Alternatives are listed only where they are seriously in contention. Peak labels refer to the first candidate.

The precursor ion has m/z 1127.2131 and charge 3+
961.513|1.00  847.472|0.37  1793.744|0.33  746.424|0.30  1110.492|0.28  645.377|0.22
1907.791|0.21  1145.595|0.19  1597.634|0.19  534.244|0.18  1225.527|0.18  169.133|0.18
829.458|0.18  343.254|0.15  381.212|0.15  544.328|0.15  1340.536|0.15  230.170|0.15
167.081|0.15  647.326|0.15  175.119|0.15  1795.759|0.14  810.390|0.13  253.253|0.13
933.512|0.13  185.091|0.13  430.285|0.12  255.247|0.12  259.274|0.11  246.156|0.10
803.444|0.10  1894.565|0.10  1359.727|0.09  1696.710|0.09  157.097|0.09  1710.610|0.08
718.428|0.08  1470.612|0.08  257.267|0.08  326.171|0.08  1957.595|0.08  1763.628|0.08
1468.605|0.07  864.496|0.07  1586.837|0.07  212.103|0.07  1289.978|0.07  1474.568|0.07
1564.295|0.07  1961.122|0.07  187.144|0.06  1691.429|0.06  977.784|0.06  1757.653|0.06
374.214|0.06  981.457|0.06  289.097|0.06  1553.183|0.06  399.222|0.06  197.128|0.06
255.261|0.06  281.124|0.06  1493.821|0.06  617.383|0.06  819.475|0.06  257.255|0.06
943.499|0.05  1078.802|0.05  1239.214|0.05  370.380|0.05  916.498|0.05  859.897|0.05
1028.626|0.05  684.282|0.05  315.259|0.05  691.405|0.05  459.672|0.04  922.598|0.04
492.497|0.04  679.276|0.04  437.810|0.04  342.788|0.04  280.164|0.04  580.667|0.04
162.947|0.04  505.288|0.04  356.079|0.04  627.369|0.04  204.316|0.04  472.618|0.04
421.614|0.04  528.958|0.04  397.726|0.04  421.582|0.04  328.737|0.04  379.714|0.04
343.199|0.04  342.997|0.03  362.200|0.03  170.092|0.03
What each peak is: 157.097 (internal PS-CO) | 167.081 (internal PS-H2O) | 169.133 (internal PV-CO) | 175.119 (y1) | 185.091 (internal PS) | 197.128 (internal PV) | 212.103 (internal NP) | 230.170 (cleaved tag) | 246.156 (y2) | 289.097 (internal C[+57.0215]Q) | 315.259 (a1) | 326.171 (internal PVE) | 343.254 (b1) | 374.214 (y3) | 399.222 (internal PSLT) | 430.285 (b2) | 534.244 (y4) | 544.328 (b4) | 617.383 (a5) | 627.369 (b5-H2O) | 645.377 (b5) | 647.326 (y5) | 684.282 (internal PVEQDD) | 718.428 (a6) | 746.424 (b6) | 810.390 (y6) | 819.475 (a7) | 829.458 (b7-H2O) | 847.472 (b7) | 933.512 (a8) | 943.499 (b8-H2O) | 961.513 (b8) | 981.457 (y8) | 1110.492 (y9) | 1145.595 (b10) | 1225.527 (y10) | 1340.536 (y11) | 1359.727 (b12) | 1468.605 (y12) | 1586.837 (b14) | 1597.634 (y13) | 1696.710 (y14) | 1793.744 (y15) | 1907.791 (y16)
Candidate peptides: {"[+229.1629]-LSGGTTTNPSLTINPVEQDDEGNYIC[+57.0215]QAR": "99%"}
Mods: a TMT 6/10/11-plex tag on the N-terminus and carbamidomethylation on C26
Chemical formula: C138[13C]4H228N39[15N]O53S
Calculated mass: 3378.6201 Da
Precursor mass error: -0.8 ppm
Intensity explained: 67%
Backbone bonds with an ion: 24 of 28
Measured neutral mass: 3378.617 Da
Stretches of unproven order: P9-S10, L11-T12, G22-N23

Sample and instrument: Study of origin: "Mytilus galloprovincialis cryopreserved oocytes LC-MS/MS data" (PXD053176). The specimen is from Mytilus galloprovincialis. Sample details: material: oocytes; multiplexed conditions: seawater control, DMSO 1.5 M, ethylene glycol 1.5 M, each cryoprotectant with flash freezing or monitored slow freezing; fraction: 5. The peptides come from proteins digested with trypsin. For these measurements the instrument was LTQ Orbitrap Elite.